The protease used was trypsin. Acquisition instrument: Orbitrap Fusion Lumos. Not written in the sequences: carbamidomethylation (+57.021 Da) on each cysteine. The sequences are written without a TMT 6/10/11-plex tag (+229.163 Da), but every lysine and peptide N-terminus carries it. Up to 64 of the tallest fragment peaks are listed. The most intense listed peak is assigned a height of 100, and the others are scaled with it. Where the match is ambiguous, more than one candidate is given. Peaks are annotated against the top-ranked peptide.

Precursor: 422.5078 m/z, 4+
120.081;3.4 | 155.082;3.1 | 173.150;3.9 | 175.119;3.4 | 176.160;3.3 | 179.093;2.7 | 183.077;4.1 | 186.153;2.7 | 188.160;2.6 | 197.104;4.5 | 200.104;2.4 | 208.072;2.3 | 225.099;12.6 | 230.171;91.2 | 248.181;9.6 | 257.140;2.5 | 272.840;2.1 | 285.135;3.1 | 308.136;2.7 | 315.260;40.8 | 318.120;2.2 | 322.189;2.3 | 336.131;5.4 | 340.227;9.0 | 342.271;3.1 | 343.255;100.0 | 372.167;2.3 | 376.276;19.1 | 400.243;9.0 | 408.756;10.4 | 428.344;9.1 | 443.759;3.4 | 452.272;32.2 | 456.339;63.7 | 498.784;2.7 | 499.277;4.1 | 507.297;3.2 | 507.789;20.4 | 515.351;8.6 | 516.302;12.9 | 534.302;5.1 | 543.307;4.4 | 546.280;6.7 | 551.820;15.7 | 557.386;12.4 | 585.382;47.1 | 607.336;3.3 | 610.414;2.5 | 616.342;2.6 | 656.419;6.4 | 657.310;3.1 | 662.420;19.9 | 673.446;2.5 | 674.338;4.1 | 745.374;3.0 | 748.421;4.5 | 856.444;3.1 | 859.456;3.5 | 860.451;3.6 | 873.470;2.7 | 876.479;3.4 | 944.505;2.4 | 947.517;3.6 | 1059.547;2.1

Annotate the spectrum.
m/z 120.08: immonium F
m/z 197.10: int(SH-CO)
m/z 200.10: int(AQ)
m/z 225.10: int(SH)
m/z 230.17: cleaved tag
m/z 257.14: int(HF-CO)
m/z 272.84: y_4(3+)
m/z 285.14: int(HF)
m/z 315.26: a_1
m/z 340.23: y_3(2+)
m/z 343.26: b_1
m/z 372.17: int(SHF)
m/z 376.28: y_1
m/z 400.24: y_4-NH3(2+)
m/z 408.76: y_4(2+)
m/z 428.34: a_2
m/z 443.76: y_5-NH3(2+)
m/z 452.27: y_5(2+)
m/z 456.34: b_2
m/z 507.30: y_6-H2O(2+)
m/z 507.79: y_6-NH3(2+)
m/z 515.35: y_2-NH3
m/z 516.30: y_6(2+)
m/z 543.31: y_7-NH3(2+)
m/z 551.82: y_7(2+)
m/z 557.39: a_3
m/z 585.38: b_3
m/z 607.34: y_8-H2O(2+)
m/z 616.34: y_8(2+)
m/z 656.42: b_4
m/z 662.42: y_3-NH3

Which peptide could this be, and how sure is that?
LLEAQSHFRK (confidence 0.99)

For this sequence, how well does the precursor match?
Since the calculated m/z is 422.5068, the error works out to +2.3 ppm.

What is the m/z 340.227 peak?
mz=340.227; ion=y_3(2+); description=the last 3 residues (FRK), charge 2+